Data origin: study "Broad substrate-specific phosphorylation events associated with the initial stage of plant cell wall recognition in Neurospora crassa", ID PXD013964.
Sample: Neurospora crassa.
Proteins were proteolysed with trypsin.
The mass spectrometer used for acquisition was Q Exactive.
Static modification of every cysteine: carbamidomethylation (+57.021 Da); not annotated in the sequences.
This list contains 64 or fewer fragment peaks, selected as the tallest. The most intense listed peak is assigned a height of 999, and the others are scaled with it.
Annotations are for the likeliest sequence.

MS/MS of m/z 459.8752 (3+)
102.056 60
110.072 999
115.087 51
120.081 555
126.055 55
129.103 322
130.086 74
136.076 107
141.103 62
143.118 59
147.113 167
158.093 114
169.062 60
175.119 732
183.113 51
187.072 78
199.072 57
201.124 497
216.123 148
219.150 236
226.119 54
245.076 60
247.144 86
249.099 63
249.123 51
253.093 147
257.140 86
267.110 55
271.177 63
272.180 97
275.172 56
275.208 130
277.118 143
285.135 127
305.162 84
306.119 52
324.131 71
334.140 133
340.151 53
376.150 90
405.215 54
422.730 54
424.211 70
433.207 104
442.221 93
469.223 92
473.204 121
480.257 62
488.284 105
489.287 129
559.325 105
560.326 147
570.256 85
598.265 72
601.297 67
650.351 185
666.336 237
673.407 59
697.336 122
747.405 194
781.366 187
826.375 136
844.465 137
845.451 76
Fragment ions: 110.072 imm. H; 175.119 y1; 201.124 a2; 826.375 y6; 697.336 y5; 158.093 y1-NH3; 136.076 imm. Y; 469.223 y3; 598.265 y4; 324.131 int(GEH); 102.056 imm. E; 306.119 int(GEH-H2O)
ID: DLGEHEVEYMR
Match probability: 0.99
Other candidates: none close
Modified residues: none
Chemical formula: C58H88N16O21S
Explained intensity: 34%
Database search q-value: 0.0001
From protein: Matrix AAA protease MAP-1 (map-1, Q7RVQ0)
Location: 163-173
Species: Neurospora crassa
Neutral mass: 1376.604 Da